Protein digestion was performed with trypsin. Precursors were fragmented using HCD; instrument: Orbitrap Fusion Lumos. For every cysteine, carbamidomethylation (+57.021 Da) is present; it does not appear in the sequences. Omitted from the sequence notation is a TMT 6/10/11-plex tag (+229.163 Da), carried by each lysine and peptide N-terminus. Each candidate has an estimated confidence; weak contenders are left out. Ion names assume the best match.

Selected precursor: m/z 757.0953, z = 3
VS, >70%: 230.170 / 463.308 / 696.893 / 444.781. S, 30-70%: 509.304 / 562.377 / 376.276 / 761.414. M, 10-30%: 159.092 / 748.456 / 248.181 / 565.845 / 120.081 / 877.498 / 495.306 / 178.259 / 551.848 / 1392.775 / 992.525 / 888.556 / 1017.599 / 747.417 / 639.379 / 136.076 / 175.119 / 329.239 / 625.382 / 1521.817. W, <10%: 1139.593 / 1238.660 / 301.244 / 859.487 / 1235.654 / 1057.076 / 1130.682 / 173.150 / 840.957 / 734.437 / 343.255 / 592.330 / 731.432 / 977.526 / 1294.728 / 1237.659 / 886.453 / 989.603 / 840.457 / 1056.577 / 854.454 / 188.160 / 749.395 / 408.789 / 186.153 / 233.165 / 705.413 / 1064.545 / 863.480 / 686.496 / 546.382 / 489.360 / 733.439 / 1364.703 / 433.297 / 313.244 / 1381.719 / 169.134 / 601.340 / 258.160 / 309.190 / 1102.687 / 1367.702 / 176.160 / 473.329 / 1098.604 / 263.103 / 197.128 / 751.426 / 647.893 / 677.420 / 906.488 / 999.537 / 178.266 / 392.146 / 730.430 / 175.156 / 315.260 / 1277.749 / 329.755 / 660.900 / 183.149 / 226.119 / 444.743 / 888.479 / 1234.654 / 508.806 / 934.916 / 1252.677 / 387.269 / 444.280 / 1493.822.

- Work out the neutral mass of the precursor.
  2268.264 Da, i.e. (m/z − 1.00728) × 3.

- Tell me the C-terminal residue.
  Lysine, i.e. K.

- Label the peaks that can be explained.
  y1 376.276
y2 463.308
y3 562.377
y4 748.456
y5 877.498
y6 992.525
y7 1139.593
y8 1252.677
y9 1381.719
b1 329.239
b2 686.496
b3++ 387.269
b4 888.556
b4++ 444.781
b5 1017.599
b5++ 509.304
b6 1130.682
b6++ 565.845
b7 1277.749
b7++ 639.379
b8 1392.775
b8++ 696.893
b9 1521.817
b9++ 761.414
b10++ 854.454
y4-NH3 731.432
y5-H2O 859.487
y8-NH3 1235.654
y9-NH3 1364.703
a1 301.244
a5 989.603
a6 1102.687
a9 1493.822
p-NH3+++ 751.426
int(FD) 263.103
int(FDE) 392.146
immonium F 120.081
immonium W 159.092
whole tag 230.170

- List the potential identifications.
  VKSDELFDEWVSK
Assignment confidence: confident, 99%

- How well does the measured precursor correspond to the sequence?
  Calculated m/z 757.0943 implies an error of +1.3 ppm.

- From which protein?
  Oxysterol-binding protein (Osbpl3, A0A8C2MEM6), residues 127 to 139.

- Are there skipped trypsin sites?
  The chain stayed uncut after K2, which makes 1.